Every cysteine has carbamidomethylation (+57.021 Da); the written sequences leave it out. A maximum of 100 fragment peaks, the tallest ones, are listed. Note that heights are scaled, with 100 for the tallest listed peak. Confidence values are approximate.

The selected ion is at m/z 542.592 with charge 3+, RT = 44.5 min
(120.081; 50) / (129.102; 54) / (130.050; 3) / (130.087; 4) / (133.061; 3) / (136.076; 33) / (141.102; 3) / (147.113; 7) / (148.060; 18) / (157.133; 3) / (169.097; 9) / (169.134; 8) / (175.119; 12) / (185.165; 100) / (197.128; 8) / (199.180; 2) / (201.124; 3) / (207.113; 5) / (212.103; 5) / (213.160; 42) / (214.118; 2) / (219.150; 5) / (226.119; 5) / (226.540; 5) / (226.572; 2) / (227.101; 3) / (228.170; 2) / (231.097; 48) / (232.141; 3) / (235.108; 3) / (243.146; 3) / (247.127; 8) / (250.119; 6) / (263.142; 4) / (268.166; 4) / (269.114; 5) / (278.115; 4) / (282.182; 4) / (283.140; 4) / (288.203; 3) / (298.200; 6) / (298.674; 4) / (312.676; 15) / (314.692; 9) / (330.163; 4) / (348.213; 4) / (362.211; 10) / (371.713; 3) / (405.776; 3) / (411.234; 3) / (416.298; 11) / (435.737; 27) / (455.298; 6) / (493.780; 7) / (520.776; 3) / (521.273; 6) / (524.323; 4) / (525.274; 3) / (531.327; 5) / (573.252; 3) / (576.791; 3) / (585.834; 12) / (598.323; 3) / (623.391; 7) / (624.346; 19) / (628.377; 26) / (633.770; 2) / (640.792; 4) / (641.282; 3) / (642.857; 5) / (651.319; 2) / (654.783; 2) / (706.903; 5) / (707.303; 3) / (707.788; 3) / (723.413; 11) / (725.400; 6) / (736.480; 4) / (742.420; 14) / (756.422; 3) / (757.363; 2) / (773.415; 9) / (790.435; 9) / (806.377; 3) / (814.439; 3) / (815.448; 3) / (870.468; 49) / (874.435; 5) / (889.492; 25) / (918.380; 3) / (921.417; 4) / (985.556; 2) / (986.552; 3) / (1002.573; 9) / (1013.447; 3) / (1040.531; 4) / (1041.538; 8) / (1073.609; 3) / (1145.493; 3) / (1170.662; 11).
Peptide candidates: no confident match
Observed mass: 1624.754 Da

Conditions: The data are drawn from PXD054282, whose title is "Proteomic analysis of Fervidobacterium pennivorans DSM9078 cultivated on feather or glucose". Sample: Fervidobacterium pennivorans DSM 9078. The proteins were cleaved with trypsin. Recorded on Orbitrap Exploris 480.